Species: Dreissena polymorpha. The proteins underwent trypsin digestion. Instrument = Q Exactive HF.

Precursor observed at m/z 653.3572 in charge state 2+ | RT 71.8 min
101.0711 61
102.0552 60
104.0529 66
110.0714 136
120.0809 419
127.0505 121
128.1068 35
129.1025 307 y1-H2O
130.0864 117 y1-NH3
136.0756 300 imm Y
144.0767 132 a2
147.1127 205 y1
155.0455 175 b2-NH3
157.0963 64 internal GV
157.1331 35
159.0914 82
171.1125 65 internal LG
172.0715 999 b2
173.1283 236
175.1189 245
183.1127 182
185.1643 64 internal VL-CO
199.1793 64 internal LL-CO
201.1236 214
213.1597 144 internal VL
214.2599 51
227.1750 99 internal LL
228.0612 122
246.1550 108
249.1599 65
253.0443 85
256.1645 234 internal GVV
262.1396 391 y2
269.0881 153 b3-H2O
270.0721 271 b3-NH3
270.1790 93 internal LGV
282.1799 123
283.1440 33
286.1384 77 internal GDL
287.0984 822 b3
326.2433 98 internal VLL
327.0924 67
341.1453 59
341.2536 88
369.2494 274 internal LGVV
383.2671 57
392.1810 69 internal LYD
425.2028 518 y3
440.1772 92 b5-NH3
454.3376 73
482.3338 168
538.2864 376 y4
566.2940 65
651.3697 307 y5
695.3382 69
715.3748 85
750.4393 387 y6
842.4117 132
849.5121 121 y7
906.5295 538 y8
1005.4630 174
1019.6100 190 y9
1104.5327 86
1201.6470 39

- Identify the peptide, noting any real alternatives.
  NGDLGVVLLYDK [secure, 99%]

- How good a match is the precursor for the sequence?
  The deviation from the calculated m/z of 653.3561 is +1.7 ppm.

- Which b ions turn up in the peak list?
  b2 and b3.